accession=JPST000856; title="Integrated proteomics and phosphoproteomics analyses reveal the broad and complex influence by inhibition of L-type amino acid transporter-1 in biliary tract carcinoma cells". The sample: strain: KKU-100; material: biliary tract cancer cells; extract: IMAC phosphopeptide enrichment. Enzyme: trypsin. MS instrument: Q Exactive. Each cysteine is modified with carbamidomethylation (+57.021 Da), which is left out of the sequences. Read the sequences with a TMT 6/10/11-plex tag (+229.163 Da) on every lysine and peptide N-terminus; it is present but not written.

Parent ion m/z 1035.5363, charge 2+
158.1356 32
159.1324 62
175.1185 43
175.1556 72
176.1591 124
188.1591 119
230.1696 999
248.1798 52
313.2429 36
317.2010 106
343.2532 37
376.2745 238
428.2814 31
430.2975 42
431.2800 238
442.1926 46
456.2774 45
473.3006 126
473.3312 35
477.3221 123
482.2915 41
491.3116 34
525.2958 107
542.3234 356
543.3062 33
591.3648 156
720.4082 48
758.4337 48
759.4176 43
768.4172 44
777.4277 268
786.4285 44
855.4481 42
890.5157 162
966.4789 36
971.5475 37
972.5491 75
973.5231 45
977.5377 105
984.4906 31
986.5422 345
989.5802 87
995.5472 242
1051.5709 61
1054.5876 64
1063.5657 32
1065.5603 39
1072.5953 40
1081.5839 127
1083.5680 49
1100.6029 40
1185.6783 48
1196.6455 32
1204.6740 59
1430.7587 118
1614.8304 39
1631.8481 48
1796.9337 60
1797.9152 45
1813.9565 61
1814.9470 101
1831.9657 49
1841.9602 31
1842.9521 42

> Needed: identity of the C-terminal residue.
It is lysine (K).

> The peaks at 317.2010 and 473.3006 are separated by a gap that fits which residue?
The interval measures 156.0996 and matches arginine (R), residue mass 156.1011.

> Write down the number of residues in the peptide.
Residues: 14.

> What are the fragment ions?
| m/z | ion |
|---|---|
| 376.2745 | y1 |
| 477.3221 | y2 |
| 591.3648 | y3 |
| 720.4082 | y4 |
| 777.4277 | y5 |
| 890.5157 | y6 |
| 989.5802 | y7 |
| 1204.6740 | y9 |
| 1430.7587 | y11 |
| 317.2010 | b1 |
| 473.3006 | b2 |
| 759.4176 | y5-H2O |
| 972.5491 | y7-NH3 |
| 1100.6029 | y8-NH3 |
| 456.2774 | b2-NH3 |
| 542.3234 | b3-H3PO4 |
| 768.4172 | b5-H3PO4 |
| 855.4481 | b6-H3PO4 |
| 986.5422 | p-H3PO4++ |
| 442.1926 | int. PESQ |
| 230.1696 | tag ion |

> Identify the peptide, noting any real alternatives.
{"SRS[+79.9663]PESQVIGENTK": "90%", "SRSPES[+79.9663]QVIGENTK": "5%"}

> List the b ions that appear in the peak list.
b1 and b2.

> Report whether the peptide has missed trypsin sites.
1 missed, following R2.